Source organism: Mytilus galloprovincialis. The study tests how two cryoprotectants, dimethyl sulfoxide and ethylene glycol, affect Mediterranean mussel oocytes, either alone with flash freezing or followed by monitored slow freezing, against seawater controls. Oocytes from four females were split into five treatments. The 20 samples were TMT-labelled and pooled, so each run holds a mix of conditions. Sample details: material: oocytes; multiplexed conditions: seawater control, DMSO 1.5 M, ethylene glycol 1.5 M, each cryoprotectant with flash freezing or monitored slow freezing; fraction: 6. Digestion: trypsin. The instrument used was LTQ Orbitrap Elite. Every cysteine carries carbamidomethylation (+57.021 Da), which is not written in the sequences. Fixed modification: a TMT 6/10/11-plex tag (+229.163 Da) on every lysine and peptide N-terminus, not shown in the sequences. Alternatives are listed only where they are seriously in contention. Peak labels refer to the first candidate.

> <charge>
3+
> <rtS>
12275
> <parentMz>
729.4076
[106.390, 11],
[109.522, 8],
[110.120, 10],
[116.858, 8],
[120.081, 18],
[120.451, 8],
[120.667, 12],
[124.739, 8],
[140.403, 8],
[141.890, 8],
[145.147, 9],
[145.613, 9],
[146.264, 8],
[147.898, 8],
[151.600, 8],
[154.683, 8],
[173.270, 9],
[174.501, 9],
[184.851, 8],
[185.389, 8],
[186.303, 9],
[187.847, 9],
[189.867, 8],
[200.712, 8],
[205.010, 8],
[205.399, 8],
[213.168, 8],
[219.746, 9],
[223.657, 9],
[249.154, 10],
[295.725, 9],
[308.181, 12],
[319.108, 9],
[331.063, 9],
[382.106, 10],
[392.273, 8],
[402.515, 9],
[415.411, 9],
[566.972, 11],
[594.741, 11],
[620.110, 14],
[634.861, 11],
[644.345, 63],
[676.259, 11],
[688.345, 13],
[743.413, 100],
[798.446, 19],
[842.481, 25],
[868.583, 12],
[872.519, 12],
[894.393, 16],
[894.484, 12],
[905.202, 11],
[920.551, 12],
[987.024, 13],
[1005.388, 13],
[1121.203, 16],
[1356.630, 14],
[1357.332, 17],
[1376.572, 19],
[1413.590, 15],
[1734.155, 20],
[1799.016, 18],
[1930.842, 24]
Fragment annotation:
- 120.08: immonium F
- 644.35: b4
- 743.41: b5
- 798.45: y7
- 842.48: b6
Best hit: VGEEVVALFSGALNPVAER
Probability correct: 60%